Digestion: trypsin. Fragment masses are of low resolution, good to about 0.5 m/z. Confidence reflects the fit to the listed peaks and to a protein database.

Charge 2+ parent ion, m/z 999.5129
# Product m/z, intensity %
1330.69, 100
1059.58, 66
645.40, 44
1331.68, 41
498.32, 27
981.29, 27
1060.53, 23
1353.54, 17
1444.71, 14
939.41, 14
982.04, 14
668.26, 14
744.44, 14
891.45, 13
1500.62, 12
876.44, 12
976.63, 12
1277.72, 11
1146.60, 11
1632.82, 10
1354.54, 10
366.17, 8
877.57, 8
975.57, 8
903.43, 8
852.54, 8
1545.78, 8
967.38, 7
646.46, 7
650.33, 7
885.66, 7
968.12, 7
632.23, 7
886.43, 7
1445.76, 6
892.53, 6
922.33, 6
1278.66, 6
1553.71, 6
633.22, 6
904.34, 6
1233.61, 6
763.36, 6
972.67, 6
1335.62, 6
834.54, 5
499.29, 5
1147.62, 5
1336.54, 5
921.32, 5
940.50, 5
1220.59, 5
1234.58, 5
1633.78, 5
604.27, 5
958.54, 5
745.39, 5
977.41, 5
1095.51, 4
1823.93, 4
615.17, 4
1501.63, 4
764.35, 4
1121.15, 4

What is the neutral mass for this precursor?
M = (m/z − 1.00728) × 2 = 1997.011 Da.

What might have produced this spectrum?
M[+15.9949]FASTNPSSPAFVFPLLR
Assignment confidence: secure, 99%

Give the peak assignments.
y12	1330.69
y9	1059.58
y5	645.40
y12+i	1331.68
y4	498.32
y9+i	1060.53
b13	1353.54
y13	1444.71
b9	939.41
b6	668.26
y6	744.44
y7	891.45
b14	1500.62
y10	1146.60
y15	1632.82
b13+i	1354.54
b3	366.17
y16(2+)	852.54
y14	1545.78
y5+i	646.46
b6-H2O	650.33
y13+i	1445.76
y7+i	892.53
b9-NH3	922.33
y11	1233.61
b13-H2O	1335.62
y4+i	499.29
y10+i	1147.62
b9-H2O	921.32
b9+i	940.50
y11+i	1234.58
y15+i	1633.78
y6+i	745.39
b17	1823.93
b14+i	1501.63

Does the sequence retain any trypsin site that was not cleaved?
No missed cleavages.

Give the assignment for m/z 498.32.
m/z 498.32 is labelled y4, which refers to the last 4 residues (PLLR), charge 1+.

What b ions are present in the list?
b3, b6, b9, b13, b14 and b17.

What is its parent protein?
Cytochrome P450 2C3 (CGI_10028309, K1Q661), residues 200 to 217 (shared; other genes: 1).